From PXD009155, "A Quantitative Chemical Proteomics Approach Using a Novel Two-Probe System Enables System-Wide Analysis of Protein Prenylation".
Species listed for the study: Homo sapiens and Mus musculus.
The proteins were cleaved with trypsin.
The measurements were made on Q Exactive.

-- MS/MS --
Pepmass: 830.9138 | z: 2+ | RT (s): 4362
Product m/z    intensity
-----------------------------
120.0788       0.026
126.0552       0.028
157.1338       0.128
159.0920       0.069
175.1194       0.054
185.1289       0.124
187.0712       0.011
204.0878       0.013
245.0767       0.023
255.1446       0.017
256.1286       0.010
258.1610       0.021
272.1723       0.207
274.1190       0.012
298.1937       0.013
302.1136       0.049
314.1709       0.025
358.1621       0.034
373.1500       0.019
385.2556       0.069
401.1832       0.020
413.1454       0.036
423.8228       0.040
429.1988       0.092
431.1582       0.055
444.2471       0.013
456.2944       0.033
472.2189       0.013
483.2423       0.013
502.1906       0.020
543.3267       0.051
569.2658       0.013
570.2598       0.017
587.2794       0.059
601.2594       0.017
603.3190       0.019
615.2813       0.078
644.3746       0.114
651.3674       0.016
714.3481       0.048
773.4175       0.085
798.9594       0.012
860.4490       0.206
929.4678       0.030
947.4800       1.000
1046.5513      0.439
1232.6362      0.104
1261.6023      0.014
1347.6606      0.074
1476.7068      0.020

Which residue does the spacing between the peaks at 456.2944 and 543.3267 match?
Taking the difference yields 87.0323, in agreement with serine (S), residue mass 87.0320.

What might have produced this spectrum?
  ALEDWVSSETSALPR (very strong)

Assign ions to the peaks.
175.12 = y1, 272.17 = y2, 385.26 = y3, 456.29 = y4, 543.33 = y5, 644.37 = y6, 773.42 = y7, 860.45 = y8, 947.48 = y9, 1046.55 = y10, 1232.64 = y11, 1347.66 = y12, 1476.71 = y13, 185.13 = b2, 314.17 = b3, 429.20 = b4, 615.28 = b5, 714.35 = b6, 255.14 = y2-NH3, 929.47 = y9-H2O, 157.13 = a2, 245.08 = ED internal, 274.12 = DW-CO internal, 302.11 = DW internal, 358.16 = LED internal, 401.18 = DWV internal, 413.15 = EDW-H2O internal, 431.16 = EDW internal, 159.09 = imm. W

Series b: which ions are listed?
b2, b3, b4, b5 and b6.

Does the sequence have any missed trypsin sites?
No site was missed.